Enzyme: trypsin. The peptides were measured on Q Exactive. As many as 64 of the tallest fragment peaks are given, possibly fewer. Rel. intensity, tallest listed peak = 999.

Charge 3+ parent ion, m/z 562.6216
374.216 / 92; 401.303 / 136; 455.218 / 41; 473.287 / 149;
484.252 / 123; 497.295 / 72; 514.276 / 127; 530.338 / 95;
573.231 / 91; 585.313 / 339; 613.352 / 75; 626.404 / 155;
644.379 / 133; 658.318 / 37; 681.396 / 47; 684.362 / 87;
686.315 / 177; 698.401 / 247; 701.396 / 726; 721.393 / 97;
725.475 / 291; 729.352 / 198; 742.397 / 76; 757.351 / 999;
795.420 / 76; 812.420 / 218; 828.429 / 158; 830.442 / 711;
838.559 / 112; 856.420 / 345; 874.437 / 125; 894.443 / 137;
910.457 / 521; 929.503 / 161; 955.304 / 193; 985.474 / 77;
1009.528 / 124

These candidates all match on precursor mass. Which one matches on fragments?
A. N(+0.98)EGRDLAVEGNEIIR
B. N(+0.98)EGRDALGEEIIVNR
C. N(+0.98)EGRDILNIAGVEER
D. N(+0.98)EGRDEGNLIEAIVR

Which one? A, N(+0.98)EGRDLAVEGNEIIR. Matched b and y ions by option: 11 for A, 4 for B, 3 for C and 2 for D.

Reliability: 95%
Annotation:
  530.338 y4
  573.231 b5
  644.379 y5
  658.318 a6
  684.362 y6-NH3
  686.315 b6
  701.396 y6
  721.393 y13^2
  729.352 a7
  757.351 b7
  812.420 y7-H2O
  828.429 a8
  830.442 y7
  856.420 b8
  929.503 y8
  985.474 b9